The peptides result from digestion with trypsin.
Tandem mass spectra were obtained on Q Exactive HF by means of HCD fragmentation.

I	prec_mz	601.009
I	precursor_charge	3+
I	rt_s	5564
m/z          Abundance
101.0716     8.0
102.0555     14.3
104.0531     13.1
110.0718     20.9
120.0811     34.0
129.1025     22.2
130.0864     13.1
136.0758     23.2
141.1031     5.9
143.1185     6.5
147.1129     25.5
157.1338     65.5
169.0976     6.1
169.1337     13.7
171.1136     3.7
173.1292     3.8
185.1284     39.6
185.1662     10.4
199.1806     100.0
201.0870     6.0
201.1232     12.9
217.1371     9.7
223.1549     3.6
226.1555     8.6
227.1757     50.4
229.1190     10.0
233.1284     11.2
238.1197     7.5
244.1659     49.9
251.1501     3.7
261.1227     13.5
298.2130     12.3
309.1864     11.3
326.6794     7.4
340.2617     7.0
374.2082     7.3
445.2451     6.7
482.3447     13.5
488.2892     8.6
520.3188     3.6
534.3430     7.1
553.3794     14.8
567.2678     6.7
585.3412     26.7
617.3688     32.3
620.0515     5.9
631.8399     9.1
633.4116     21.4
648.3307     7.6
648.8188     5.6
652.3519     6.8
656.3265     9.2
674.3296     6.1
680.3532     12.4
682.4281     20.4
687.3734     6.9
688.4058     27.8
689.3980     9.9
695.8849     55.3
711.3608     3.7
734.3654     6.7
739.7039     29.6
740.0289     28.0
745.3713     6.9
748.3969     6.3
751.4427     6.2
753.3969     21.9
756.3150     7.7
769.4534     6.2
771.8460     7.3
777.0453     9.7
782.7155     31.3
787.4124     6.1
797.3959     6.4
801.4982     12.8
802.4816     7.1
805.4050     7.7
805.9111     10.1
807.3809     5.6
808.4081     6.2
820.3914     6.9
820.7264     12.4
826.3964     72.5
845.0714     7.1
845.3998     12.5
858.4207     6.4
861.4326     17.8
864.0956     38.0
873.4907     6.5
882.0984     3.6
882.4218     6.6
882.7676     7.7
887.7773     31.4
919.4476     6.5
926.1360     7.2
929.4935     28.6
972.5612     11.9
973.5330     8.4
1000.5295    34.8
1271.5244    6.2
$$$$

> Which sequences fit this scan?
RLLVAESCGALAPYLPK
Reliability: confident

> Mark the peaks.
ion	m/z
E immonium	102.0555
y1-H2O	129.1025
y1-NH3	130.0864
Y immonium	136.0758
y1	147.1129
y2-H2O	226.1555
y2	244.1659
y5^2	309.1864
int PYL	374.2082
int LAPY	445.2451
b4	482.3447
y4	520.3188
b5	553.3794
y5	617.3688
b6	682.4281
y6	688.4058
b7-H2O	751.4427
b7	769.4534
y7	801.4982
b9	929.4935
b10	1000.5295